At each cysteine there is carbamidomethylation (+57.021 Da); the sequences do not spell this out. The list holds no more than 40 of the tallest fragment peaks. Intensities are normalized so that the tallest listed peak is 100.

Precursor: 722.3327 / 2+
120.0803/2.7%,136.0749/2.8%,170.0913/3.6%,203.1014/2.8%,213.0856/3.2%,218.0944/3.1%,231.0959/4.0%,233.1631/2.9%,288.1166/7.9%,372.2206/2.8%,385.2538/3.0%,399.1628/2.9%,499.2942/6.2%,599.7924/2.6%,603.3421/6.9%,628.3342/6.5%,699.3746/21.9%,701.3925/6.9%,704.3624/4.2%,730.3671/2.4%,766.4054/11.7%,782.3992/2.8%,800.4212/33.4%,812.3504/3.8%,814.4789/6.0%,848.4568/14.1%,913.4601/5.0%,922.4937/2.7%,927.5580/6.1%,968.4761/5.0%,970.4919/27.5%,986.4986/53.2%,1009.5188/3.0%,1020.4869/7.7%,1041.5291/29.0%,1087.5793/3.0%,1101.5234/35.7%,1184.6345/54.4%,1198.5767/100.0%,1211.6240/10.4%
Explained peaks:
- 385.2538: y3
- 499.2942: y4
- 628.3342: y5
- 699.3746: y6
- 800.4212: y7
- 986.4986: y8
- 1101.5234: y9
- 1198.5767: y10
- 599.7924: y10++
- 218.0944: a2
- 213.0856: PD internal
- 399.1628: PDW internal
Best hit: NMPDWTAENPLR
P(correct): 99%
Close rivals: none
Elemental formula: C62H94N18O20S
Measured neutral mass: 1442.651 Da
Order not shown by the fragments: N1-M2, P10-R12

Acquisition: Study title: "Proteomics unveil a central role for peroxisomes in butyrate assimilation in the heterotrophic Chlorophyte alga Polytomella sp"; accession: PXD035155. Sample species: Polytomella sp. SAG 198.80. The sample: strain: SAG 198.80; material: cells; medium: HAP medium with acetate (1 gC/L); time: exponential growth phase. The protease used was trypsin. Spectra from Q Exactive HF.